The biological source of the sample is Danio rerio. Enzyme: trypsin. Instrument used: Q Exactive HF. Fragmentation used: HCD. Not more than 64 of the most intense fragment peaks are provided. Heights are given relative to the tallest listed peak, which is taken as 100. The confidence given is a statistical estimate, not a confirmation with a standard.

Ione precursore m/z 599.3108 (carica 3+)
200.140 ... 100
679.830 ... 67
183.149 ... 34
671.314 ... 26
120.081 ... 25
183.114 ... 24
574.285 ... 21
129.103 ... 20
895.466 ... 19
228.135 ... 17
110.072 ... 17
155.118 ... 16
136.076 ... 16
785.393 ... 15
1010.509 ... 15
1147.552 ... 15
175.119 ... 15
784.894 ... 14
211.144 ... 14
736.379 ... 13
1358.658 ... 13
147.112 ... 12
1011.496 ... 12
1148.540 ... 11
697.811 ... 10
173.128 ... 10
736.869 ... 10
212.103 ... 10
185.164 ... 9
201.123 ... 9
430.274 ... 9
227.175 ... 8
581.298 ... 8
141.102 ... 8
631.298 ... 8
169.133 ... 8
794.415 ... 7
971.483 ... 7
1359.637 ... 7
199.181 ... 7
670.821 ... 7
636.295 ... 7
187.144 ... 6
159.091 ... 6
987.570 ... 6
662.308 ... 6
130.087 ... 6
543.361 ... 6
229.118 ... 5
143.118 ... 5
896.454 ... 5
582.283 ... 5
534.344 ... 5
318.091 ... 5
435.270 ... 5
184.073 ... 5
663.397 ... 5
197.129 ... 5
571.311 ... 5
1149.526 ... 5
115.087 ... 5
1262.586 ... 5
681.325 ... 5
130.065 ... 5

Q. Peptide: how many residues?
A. Residue count: 15.

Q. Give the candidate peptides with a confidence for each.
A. NLPLPNHDTMEVLFR
Certainty: very high

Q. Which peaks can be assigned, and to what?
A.
  200.14 a2
  679.83 y11^2
  183.15 int(LP-CO)
  671.31 y11-NH3^2
  120.08 imm(F)
  574.29 y9^2
  895.47 y7
  228.14 b2
  110.07 imm(H)
  785.39 y13^2 isotope
  1010.51 y8
  1147.55 y9
  175.12 y1
  784.89 y13^2
  211.14 int(LP)
  736.38 y12^2
  1358.66 y11
  212.10 int(PN)
  201.12 int(EV-CO)
  631.30 y10^2
  794.42 y6
  670.82 y11-H2O^2
  229.12 int(EV)
  534.34 y4
  435.27 y3
  1262.59 b11
  681.33 b12^2

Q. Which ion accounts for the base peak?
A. m/z 200.140, ion a2, the first 2 residues (NL), charge 1+, minus CO.

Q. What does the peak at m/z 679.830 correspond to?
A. m/z: 679.830 | Ion: y11^2 | Description: the last 11 residues (PNHDTMEVLFR), charge 2+